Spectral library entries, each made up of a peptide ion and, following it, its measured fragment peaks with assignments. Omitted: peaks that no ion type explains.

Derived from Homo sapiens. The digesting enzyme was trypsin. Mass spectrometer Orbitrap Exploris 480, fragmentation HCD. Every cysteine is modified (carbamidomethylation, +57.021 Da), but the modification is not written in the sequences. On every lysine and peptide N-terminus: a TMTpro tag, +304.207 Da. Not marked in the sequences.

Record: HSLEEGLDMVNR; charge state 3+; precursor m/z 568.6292
110.0712	721	imm. H
112.0869	78	imm. R-NH3
158.0923	90	y1-NH3
173.1283	238	SL-CO internal
175.1188	454	y1
201.1231	108	SL internal
215.1387	64	LE-CO internal
219.0797	70	DM-CO internal
221.6401	999	b1++
243.1341	67	LE internal
247.0746	95	DM internal
256.1509	554	b2-H2O++
265.1561	777	b2++
272.1351	233	y2-NH3
286.1393	116	GLD internal
289.1617	127	y2
305.2142	322	tag ion
312.6930	175	b3-H2O++
316.1138	62	EEG internal
321.6979	135	b3++
386.2195	255	b4++
388.2302	145	y3
414.2783	220	a1
442.2729	710	b1
450.7405	62	b5++
479.2510	75	b6++
501.3099	105	a2
511.2946	342	b2-H2O
519.2704	663	y4
529.3050	616	b2
634.2972	508	y5
642.3888	109	b3
747.3806	109	y6
771.4309	73	b4
804.4025	488	y7
915.4328	103	y8-H2O
933.4451	310	y8
1044.4778	102	y9-H2O
1062.4883	227	y9
Est. probability: 99%

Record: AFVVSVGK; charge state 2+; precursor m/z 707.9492
120.0808	78	imm. F
219.1492	49	FV-CO internal
247.1445	88	FV internal
305.2142	438	tag ion
348.2563	298	a1
376.2513	948	b1
451.3193	276	y1
495.3250	165	a2
508.3412	705	y2
523.3196	991	b2
594.3938	247	a3
607.4094	232	y3
622.3880	999	b3
693.4639	65	a4
694.4412	544	y4
721.4564	591	b4
790.4775	253	b5-H2O
793.5099	322	y5
808.4882	410	b5
879.5631	52	a6
889.5457	170	b6-H2O
892.5781	104	y6
907.5568	99	b6
964.5782	88	b7
1039.6445	82	y7
Est. probability: 99%

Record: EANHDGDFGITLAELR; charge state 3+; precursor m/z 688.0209
110.0712	999	imm. H
112.0868	88	imm. R-NH3
158.0922	116	y1-NH3
175.1188	628	y1
288.2027	300	y2
305.2141	354	tag ion
378.7012	98	b4++
434.2568	123	b1
436.2148	227	b5++
464.7266	112	b6++
488.2816	98	y4
505.2941	149	b2
522.2389	304	b7++
591.3412	102	a3
601.3663	93	y5
619.3362	535	b3
624.2836	189	b9++
702.4142	251	y6
872.5183	253	y8
1019.5864	274	y9
1191.6356	215	y11
1306.6591	152	y12
Est. probability: 99%